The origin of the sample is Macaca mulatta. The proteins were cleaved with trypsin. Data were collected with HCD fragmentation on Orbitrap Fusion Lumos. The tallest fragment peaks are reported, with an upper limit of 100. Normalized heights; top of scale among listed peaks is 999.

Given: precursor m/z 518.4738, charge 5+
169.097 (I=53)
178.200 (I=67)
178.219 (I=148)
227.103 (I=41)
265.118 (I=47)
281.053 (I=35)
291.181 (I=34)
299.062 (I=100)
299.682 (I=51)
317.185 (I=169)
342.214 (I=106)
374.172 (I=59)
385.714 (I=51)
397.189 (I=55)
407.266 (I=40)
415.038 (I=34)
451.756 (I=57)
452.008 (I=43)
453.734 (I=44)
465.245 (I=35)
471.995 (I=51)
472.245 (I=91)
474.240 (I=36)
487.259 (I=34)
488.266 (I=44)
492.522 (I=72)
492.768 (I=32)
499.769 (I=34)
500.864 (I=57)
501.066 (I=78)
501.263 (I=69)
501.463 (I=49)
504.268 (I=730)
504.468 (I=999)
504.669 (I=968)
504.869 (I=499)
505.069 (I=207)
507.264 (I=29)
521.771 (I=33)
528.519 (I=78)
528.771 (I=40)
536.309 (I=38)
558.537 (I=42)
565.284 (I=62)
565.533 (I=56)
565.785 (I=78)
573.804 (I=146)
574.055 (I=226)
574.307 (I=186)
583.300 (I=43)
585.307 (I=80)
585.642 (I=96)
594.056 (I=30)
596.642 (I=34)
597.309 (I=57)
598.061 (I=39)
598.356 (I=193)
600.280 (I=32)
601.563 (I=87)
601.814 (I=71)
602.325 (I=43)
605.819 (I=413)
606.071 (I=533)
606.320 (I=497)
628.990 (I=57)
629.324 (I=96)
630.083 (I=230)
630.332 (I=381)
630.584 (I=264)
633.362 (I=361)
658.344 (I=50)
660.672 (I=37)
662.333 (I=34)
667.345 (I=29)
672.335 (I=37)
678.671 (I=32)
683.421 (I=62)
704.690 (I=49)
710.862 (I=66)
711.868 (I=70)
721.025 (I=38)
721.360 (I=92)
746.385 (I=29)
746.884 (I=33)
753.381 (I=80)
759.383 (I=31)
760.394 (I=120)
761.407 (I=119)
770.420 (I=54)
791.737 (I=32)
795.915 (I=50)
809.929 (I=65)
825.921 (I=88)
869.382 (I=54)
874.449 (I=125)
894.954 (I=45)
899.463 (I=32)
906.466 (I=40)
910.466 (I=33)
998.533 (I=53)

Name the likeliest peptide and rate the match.
- APQGRVPEARPNSMVVEHPEFLK	secure

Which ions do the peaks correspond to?
m/z 504.468: y22^5 13C
m/z 504.669: y22^5 13C2
m/z 504.268: y22^5
m/z 504.869: y22^5 13C3
m/z 606.320: y10-H2O++ 13C
m/z 605.819: y10-H2O++
m/z 633.362: y5
m/z 317.185: y5++
m/z 585.642: y15+++ 13C
m/z 585.307: y15+++
m/z 770.420: y6
m/z 998.533: y8
m/z 169.097: b2
m/z 385.714: y6++
m/z 795.915: b15++
m/z 658.344: y11++
m/z 407.266: y3
m/z 536.309: y4
m/z 660.672: y17+++
m/z 499.769: y8++
m/z 746.884: b14++ 13C
m/z 899.463: y7
m/z 746.385: b14++